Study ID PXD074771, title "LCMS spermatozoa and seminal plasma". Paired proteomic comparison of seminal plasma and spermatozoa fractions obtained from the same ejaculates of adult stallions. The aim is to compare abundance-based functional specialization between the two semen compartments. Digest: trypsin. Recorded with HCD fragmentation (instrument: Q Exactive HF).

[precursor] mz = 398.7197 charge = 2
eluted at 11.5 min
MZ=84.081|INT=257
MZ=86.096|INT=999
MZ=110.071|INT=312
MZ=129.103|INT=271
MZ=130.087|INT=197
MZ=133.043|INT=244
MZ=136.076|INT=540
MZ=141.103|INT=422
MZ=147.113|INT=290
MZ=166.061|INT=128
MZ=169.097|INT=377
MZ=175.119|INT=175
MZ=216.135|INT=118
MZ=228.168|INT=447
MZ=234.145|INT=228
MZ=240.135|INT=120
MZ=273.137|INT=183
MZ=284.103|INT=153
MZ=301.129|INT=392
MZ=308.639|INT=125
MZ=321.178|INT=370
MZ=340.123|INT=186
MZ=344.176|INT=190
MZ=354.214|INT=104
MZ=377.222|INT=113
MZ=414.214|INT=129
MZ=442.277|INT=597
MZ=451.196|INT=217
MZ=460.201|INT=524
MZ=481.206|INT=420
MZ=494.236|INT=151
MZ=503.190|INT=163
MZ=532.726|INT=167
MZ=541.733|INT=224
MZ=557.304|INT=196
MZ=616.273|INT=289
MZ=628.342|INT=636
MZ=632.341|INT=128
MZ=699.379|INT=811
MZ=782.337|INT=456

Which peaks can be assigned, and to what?
141.103  a(2)
169.097  b(2)
175.119  y(1)
240.135  b(3)
354.214  y(3)-NH3
442.277  y(4)
557.304  y(5)
628.342  y(6)
699.379  y(7)

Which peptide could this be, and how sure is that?
- PAADAPVR, probability 99%